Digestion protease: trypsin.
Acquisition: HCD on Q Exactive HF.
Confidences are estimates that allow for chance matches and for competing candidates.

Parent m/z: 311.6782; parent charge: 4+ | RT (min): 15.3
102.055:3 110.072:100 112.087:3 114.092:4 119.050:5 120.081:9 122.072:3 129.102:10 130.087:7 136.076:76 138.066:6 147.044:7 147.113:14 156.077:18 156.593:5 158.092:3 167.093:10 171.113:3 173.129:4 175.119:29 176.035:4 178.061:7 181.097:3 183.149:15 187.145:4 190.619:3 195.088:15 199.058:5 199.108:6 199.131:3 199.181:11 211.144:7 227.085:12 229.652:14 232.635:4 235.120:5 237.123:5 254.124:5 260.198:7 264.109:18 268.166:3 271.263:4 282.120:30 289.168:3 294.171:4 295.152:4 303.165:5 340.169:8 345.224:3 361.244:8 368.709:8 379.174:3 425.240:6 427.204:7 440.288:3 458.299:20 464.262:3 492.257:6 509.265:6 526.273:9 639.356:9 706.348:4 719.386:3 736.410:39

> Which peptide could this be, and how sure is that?
ILSGHPLVDHR
Certainty: 0.99
Alternatives: none

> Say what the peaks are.
y1 = 175.119, y2++ = 156.593, y3 = 427.204, y4 = 526.273, y5 = 639.356, y6 = 736.410, y6++ = 368.709, y9++ = 509.265, y1-NH3 = 158.092, y2-NH3 = 295.152, y6-NH3 = 719.386, b6-H2O++ = 294.171, a2 = 199.181, internal SGH-H2O = 264.109, internal SGH = 282.120, internal SGHP = 379.174, internal PLVD = 425.240, imm(H) = 110.072, imm(R-NH3) = 112.087

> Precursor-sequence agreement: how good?
The error is +0.3 ppm relative to the theoretical m/z of 311.6781.